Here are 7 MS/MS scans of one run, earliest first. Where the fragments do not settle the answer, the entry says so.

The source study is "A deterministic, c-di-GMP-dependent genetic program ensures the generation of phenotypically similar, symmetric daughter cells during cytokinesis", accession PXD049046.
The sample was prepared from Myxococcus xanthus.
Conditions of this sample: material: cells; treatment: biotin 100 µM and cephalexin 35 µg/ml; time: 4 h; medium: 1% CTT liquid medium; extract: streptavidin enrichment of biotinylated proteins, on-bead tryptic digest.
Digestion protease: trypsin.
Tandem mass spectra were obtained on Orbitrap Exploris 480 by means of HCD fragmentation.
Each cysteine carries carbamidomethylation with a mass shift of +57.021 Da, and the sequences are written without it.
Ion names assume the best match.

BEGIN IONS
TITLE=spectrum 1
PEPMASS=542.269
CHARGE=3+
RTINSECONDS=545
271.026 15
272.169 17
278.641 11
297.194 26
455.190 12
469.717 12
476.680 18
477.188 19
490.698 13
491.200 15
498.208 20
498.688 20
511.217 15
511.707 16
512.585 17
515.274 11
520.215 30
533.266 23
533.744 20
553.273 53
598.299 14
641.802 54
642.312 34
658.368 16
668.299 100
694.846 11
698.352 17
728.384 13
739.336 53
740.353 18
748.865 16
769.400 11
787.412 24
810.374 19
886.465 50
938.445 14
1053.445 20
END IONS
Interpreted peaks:
553.273 → y4
668.299 → y5
739.336 → y6
810.374 → y7
938.445 → y8
469.717 → y8^2+
1053.445 → y9
641.802 → y11^2+
698.352 → y12^2+
748.865 → y13^2+
886.465 → b9
740.353 → y13-NH3^2+
Peptide: AGTITKDQAAN(deam)SQYR [very high]
Bonds covered: 9 of 14

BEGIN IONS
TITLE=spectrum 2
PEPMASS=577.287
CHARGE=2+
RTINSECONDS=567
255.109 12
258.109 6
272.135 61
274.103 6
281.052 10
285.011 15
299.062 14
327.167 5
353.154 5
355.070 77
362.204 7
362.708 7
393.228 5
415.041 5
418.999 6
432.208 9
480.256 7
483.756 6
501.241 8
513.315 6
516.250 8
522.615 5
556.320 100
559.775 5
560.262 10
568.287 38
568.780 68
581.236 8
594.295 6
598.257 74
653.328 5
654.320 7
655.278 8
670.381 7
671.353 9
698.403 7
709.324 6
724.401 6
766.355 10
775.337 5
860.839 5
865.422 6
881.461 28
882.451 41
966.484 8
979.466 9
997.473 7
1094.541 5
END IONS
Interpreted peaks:
556.320 → y5
671.353 → y6
882.451 → y8
997.473 → y9
272.135 → b2
598.257 → b5
655.278 → b6
865.422 → b8
979.466 → b9
654.320 → y6-NH3
255.109 → b2-NH3
581.236 → b5-NH3
568.287 → precursor-H2O^2+
568.780 → precursor-NH3^2+
Peptide: RDPNN(deam)GPLNR [very high]
Bonds covered: 7 of 9

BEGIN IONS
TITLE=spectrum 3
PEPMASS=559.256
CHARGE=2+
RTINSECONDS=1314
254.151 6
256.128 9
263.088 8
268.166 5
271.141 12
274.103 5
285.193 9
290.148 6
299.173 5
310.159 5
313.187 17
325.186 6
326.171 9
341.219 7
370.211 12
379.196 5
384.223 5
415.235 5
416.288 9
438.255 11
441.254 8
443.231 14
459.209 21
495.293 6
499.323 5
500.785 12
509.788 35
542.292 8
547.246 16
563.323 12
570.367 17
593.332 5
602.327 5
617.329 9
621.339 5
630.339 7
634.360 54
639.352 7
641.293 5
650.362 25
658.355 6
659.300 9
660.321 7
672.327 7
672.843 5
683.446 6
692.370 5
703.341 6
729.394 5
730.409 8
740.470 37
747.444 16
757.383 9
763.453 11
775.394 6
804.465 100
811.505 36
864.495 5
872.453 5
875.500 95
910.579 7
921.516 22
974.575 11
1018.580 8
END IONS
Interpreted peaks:
263.088 → y2
459.209 → y4
703.341 → y6
659.300 → b6
641.293 → b6-H2O
Peptide: SEPTPFPVED [low]

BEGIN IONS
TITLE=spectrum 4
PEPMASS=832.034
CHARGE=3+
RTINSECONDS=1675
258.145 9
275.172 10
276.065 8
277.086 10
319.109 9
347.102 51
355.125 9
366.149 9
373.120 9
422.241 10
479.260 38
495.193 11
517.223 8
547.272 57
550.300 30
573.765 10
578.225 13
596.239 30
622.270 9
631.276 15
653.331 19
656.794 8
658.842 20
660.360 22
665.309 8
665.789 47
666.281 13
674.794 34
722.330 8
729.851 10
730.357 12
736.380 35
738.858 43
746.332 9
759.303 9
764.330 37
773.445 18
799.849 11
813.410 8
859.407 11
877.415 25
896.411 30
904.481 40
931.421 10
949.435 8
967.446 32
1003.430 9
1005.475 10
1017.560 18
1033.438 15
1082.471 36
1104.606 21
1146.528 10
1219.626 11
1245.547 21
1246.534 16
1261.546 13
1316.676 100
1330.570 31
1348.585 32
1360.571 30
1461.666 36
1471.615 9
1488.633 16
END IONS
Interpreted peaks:
275.172 → y2
422.241 → y3
479.260 → y4
550.300 → y5
736.380 → y6
896.411 → y7
967.446 → y8
1082.471 → y9
1245.547 → y10
1360.571 → y11
1488.633 → y12
949.435 → y16^2+
366.149 → b3
495.193 → b4
596.239 → b5
764.330 → b7
877.415 → b8
1005.475 → b9
258.145 → y2-NH3
1471.615 → y12-NH3
799.849 → y13-H2O^2+
578.225 → b5-H2O
859.407 → b8-H2O
347.102 → internal DAC
653.331 → internal PALQQD
Peptide: FAM(ox)ETPALQQDYDACWAGFQK selected as M+1 [very high]
Bonds covered: 16 of 20

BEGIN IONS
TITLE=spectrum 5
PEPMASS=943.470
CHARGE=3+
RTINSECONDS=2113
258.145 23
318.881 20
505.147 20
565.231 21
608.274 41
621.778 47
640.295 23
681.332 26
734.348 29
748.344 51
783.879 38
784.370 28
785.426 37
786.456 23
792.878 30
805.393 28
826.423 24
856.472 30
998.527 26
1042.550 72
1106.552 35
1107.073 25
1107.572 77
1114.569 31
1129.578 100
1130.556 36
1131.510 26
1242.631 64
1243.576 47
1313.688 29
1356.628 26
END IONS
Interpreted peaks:
785.426 → y7
856.472 → y8
1042.550 → y10
1129.578 → y11
1313.688 → y13
565.231 → b9^2+
621.778 → b10^2+
792.878 → b14^2+
748.344 → b13-H2O^2+
783.879 → b14-H2O^2+
784.370 → b14-NH3^2+
258.145 → internal LSG
Peptide: LFENHPEM(ox)DIIGTALSGEAALEEVPK selected as M+2 [high]
Bonds covered: 8 of 25

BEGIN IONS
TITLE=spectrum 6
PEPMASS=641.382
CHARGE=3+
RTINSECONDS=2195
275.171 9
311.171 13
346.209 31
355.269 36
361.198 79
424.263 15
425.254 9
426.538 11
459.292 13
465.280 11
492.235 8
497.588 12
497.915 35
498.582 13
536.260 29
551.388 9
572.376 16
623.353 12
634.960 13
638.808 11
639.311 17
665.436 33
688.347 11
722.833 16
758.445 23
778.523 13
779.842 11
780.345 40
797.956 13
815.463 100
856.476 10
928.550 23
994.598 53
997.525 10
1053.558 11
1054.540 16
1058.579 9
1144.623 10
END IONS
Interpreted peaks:
275.171 → y2
346.209 → y3
459.292 → y4
572.376 → y5
758.445 → y7
815.463 → y8
928.550 → y9
1144.623 → y11
355.269 → b3
551.388 → b5
665.436 → b6
778.523 → b7
994.598 → b9
311.171 → internal PVN
Peptide: KIIPVNLSELGGELIAQK [very high]
Bonds covered: 11 of 17 | Cleavage: one end was not made by the enzyme

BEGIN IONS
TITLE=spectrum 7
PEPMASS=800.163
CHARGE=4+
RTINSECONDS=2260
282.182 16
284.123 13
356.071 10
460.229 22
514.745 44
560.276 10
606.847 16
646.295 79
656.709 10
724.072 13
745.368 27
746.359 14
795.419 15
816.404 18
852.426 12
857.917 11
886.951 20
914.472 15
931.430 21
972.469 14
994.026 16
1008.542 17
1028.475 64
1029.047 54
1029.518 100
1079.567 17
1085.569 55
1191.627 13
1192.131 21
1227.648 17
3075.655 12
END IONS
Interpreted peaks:
460.229 → y4
646.295 → y6
745.368 → y7
816.404 → y8
931.430 → y9
1028.475 → y10
514.745 → y10^2+
914.472 → b15^2+
1029.047 → b18^2+
1085.569 → b19^2+
1191.627 → b21^2+
282.182 → b3-H2O
284.123 → internal PDA
1192.131 → b21^2+ iso1
Peptide: ISVVGADK(bio)HPLYHALTGAIPDAVGEGPMR [very low]